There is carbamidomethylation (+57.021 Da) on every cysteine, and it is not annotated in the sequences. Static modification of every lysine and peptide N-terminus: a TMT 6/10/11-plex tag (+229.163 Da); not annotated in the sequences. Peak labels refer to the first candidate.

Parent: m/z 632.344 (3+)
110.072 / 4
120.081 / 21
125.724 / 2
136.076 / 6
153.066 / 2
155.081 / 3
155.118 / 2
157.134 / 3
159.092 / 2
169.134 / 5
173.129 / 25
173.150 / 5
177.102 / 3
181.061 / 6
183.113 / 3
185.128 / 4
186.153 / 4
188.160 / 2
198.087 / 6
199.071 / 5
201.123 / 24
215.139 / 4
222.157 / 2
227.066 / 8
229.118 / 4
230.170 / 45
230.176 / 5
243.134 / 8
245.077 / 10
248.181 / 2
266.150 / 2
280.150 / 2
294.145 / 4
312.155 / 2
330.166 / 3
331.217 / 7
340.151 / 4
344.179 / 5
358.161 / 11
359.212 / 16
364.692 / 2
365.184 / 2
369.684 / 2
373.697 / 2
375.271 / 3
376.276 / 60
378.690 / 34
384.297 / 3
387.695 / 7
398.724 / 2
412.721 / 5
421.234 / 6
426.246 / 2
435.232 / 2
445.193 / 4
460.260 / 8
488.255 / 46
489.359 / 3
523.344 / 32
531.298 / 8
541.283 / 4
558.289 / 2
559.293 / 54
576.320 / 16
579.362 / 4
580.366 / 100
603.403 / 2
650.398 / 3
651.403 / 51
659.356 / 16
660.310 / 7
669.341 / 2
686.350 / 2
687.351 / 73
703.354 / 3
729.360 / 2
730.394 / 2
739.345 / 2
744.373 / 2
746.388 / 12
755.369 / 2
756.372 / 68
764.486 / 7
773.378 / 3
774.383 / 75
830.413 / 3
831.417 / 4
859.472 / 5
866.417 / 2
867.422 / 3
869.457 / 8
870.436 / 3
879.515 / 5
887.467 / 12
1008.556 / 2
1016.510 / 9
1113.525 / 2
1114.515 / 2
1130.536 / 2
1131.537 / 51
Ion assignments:
  376.276 y1 +K
  523.344 y2 +F
  580.366 y3 +G
  651.403 y4 +A
  764.486 y5 +L
  879.515 y6 +D
  1008.556 y7 +E
  359.212 b1 +E
  488.255 b2 +E
  559.293 b3 +A
  687.351 b4 +Q
  774.383 b5 +S
  887.467 b6 +L
  1016.510 b7 +E
  1131.537 b8 +D
  541.283 b3-H2O
  669.341 b4-H2O
  756.372 b5-H2O
  869.457 b6-H2O
  870.436 b6-NH3
  1113.525 b8-H2O
  1114.515 b8-NH3
  331.217 a1
  460.260 a2
  531.298 a3
  659.356 a4
  746.388 a5
  859.472 a6
  157.134 int LA-CO
  173.129 int SL-CO
  183.113 int SL-H2O
  185.128 int LA
  201.123 int SL
  215.139 int LE-CO
  227.066 int ED-H2O
  229.118 int DL
  243.134 int LE
  245.077 int ED
  312.155 int SLE-H2O
  330.166 int SLE
  340.151 int LED-H2O
  358.161 int LED
  445.193 int SLED
  120.081 Imm-F
  230.170 whole tag
Rank 1: EEAQSLEDLAGFK (secure)
PTMs: only the fixed ones | Explained intensity: 81% | From protein: Proliferation marker protein Ki-67 (MKI67, P46013) | Order taken from the database: none

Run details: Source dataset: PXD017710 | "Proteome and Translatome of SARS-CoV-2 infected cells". Organism(s): Homo sapiens. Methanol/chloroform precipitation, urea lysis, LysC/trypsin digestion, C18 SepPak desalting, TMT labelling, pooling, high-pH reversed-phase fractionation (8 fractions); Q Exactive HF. Sample details: run type: fraction series; material: cells; fraction: 3. Protease used: trypsin. The spectra come from Q Exactive HF, and fragmentation was by HCD.